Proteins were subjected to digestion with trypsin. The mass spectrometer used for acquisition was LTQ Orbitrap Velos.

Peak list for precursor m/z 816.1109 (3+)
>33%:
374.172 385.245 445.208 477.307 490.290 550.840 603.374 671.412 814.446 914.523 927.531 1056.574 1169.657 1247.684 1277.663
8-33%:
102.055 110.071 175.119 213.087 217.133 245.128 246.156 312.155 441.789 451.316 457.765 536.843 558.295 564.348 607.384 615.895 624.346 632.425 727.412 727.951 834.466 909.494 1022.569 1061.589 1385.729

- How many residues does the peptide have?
  18 amino acid residues.

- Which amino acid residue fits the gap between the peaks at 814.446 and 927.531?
  A residue mass of 113.084, that of leucine or isoleucine (L/I), matches the observed gap of 113.085.

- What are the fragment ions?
  y1 +R = 175.119; y4 +YLL = 564.348; y5 +Y = 727.412; y6 +S = 814.446; y7 +I = 927.531; y8 +E = 1056.574; y9 +I = 1169.657; y11 +SE = 1385.729; b2 +(+304.21)-GQ = 490.290; b3 +L = 603.374; b6 +PDV = 914.523; b7 +F = 1061.589; b9 +SE = 1277.663; internal-PD = 213.087; internal-PDV = 312.155; imm E = 102.055

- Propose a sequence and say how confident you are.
  (+304.21)-GQLPDVFSEIEISYYLLR
Probability: 99%